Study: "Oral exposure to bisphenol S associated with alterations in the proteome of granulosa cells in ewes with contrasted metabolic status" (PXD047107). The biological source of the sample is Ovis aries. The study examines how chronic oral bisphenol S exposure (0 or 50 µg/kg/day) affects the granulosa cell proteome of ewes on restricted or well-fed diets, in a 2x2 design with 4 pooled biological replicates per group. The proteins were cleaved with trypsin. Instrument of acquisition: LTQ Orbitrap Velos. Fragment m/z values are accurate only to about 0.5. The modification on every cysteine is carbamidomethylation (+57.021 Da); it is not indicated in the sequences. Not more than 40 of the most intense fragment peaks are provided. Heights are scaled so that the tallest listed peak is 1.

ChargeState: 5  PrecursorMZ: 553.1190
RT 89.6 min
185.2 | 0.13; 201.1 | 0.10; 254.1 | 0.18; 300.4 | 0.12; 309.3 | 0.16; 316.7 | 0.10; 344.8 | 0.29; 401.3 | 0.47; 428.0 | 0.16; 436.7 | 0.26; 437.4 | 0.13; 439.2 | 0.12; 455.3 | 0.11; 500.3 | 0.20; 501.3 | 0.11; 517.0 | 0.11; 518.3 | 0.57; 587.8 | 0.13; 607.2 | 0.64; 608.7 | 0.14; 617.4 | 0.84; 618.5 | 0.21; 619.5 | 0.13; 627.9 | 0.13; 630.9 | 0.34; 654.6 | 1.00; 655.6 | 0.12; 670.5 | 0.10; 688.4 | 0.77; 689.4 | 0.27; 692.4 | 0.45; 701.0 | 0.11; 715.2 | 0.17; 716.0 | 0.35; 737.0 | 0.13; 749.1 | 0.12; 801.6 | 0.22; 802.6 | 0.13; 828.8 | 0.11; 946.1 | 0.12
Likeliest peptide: RPYTVAIAAYALALLGKLEDDRLTK (near certain, 99%)
Theoretical neutral mass: 2760.5538 Da
Intensity explained: 75%
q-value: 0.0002
Labelled peaks:
b2 254.1
b5^2 309.3
b6^2 344.8
b7^2 401.3
b4-18 or y4-17 500.3
b4 518.3
y10^2 587.8
y16^3 607.2
b5 617.4
b5+i 618.5
y17^3 630.9
y18^3 654.6
b6 688.4
b6+i 689.4
y19^3 692.4
y12^2 701.0
y20^3 716.0
y21^3 or b21^3 749.1
b7 801.6
b7+i 802.6
y15^2 828.8